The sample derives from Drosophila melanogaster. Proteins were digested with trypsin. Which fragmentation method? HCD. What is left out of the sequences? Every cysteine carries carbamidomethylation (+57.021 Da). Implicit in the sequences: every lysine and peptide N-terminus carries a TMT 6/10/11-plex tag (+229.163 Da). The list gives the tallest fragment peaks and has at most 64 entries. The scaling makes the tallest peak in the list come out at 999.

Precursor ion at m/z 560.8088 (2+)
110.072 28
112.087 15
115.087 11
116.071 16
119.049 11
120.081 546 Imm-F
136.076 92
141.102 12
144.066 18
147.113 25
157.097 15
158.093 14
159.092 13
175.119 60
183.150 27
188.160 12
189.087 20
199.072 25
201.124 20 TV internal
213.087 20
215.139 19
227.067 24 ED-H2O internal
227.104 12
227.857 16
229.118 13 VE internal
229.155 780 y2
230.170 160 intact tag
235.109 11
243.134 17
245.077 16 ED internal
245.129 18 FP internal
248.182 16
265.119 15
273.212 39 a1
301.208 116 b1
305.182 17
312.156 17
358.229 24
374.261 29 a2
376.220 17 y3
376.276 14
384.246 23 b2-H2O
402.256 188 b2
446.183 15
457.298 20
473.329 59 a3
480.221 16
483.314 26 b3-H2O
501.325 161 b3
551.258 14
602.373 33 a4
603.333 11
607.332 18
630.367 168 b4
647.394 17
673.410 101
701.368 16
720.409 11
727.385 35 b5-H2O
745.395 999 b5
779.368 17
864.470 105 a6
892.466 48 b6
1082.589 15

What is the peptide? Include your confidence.
ATVEDFPL
Conf.: near certain, 98%

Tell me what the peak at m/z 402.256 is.
That peak, m/z 402.256, is b2: the first 2 residues (AT), charge 1+.